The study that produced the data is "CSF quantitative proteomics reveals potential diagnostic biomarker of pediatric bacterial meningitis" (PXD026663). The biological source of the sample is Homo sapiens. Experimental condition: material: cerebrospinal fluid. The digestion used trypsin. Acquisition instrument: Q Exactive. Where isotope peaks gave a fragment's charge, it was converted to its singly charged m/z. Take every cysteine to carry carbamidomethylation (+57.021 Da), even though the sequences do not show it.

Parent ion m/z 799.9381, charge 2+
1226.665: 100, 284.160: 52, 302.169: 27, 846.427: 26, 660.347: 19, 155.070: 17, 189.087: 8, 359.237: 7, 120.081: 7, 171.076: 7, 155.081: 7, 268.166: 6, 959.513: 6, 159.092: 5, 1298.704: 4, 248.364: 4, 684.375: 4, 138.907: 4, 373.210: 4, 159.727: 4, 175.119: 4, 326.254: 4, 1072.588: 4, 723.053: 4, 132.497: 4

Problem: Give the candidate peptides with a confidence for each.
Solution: STLAPGLLWWDLAR
Reliability: near certain
Next best: n/a

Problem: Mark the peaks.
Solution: 155.081 (int(PG)); 159.092 (W immonium); 171.076 (b2-18); 175.119 (y1); 189.087 (b2); 268.166 (int(PGL)); 284.160 (b3-18); 302.169 (b3); 359.237 (y3); 373.210 (b4); 660.347 (y5); 846.427 (y6); 959.513 (y7); 1072.588 (y8); 1226.665 (y10)

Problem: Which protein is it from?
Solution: Sodium/iodide cotransporter (SLC5A5, Q92911), residues 556 to 569.

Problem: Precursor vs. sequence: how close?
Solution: m/z calculated: 799.9381. Resulting error: 0.0 ppm.

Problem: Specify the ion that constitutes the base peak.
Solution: mz=1226.665; ion=y10; description=the last 10 residues (PGLLWWDLAR), charge 1+